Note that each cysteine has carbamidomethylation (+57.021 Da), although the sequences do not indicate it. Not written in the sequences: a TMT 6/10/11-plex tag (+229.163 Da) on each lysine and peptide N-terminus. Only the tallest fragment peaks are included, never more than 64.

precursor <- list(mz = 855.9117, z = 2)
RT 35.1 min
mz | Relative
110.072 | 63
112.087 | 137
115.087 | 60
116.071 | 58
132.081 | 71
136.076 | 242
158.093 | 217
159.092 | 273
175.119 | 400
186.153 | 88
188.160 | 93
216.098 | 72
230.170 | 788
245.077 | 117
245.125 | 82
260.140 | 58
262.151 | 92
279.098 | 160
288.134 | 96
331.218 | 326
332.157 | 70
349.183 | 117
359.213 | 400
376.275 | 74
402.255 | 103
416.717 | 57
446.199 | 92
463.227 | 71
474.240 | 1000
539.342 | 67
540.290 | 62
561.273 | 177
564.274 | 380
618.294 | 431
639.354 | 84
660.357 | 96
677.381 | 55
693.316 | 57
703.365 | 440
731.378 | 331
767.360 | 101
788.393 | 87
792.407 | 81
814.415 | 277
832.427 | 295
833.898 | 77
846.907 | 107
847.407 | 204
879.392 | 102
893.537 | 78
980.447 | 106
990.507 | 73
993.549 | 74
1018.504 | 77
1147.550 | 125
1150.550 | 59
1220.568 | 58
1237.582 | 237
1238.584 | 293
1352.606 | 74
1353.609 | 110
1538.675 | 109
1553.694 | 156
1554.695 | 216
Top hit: EDSGITWETNSSR (prob. 0.99)
PTMs: only the fixed ones | Molecular formula: C68[13C]4H112N19[15N]O28 | Matched intensity: 72% | Cleavages seen: 12 of 12 | Protein match: Cardiomyopathy-associated protein 5 (Cmya5, Q70KF4) | Species: Mus musculus | Order not shown by the fragments: none
Peak annotations: 112.087 is immonium R-NH3, 158.093 is y1-NH3, 159.092 is immonium W, 175.119 is y1, 216.098 is int(TN), 230.170 is tag ion, 245.125 is y2-NH3, 260.140 is int(TW-CO), 262.151 is y2, 288.134 is int(TW), 331.218 is a1, 332.157 is y3-NH3, 349.183 is y3, 359.213 is b1, 446.199 is y4-NH3, 463.227 is y4, 474.240 is b2, 561.273 is b3, 564.274 is y5, 618.294 is b4, 693.316 is y6, 731.378 is b5, 814.415 is b6-H2O, 832.427 is b6, 846.907 is prec-H2O 2+, 847.407 is prec-H2O 2+ iso1, 879.392 is y7, 980.447 is y8, 990.507 is a7, 1018.504 is b7, 1147.550 is b8, 1150.550 is y10, 1237.582 is y11, 1238.584 is y11 iso1, 1352.606 is y12, 1353.609 is y12 iso1

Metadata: The sample derives from Mus musculus. Sample conditions: strain: C57BL/6 background; material: tibialis anterior muscle; health: mixed: healthy and Duchenne muscular dystrophy models; multiplexed genotypes: wild type, mdx, mdx52 (3 mice each); fraction: IEF fraction 17. Proteins were cut into peptides with trypsin. Spectra from Q Exactive, fragmentation method HCD.